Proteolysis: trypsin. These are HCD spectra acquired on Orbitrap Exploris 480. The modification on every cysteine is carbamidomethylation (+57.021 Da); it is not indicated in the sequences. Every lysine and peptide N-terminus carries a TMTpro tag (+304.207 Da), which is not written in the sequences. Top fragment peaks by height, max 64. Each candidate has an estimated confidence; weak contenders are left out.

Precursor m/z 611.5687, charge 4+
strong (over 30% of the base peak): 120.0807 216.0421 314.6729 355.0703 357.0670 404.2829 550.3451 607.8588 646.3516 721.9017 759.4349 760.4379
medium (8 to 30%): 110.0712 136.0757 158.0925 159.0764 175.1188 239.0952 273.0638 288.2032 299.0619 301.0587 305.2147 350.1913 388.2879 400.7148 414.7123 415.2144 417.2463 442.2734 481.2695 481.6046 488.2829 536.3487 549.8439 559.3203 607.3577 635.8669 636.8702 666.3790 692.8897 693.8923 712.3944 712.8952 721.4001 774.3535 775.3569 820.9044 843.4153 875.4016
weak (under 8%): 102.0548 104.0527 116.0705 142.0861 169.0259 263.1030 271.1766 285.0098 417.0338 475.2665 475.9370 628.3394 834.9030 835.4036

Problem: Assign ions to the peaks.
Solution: 175.12 (y1), 288.20 (y2), 417.25 (y3), 488.28 (y4), 559.32 (y5), 646.35 (y6), 759.43 (y7), 404.28 (b1), 666.38 (b3), 549.84 (b4++), 607.36 (b5++), 635.87 (b6++), 692.89 (b7++), 721.40 (b8++), 158.09 (y1-NH3), 271.18 (y2-NH3), 628.34 (y6-H2O), 314.67 (y6-H2O++), 712.39 (b8-H2O++), 159.08 (internal SA), 263.10 (internal FD), 273.06 (internal GY(+79.97)-CO), 301.06 (internal GY(+79.97)), 102.05 (immonium E), 120.08 (immonium F), 136.08 (immonium Y), 216.04 (immonium Y(ph)), 305.21 (tag ion), 550.35 (b4++ isotope)

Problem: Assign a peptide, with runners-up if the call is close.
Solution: VFDKDGNGY(+79.97)ISAAELR - 99%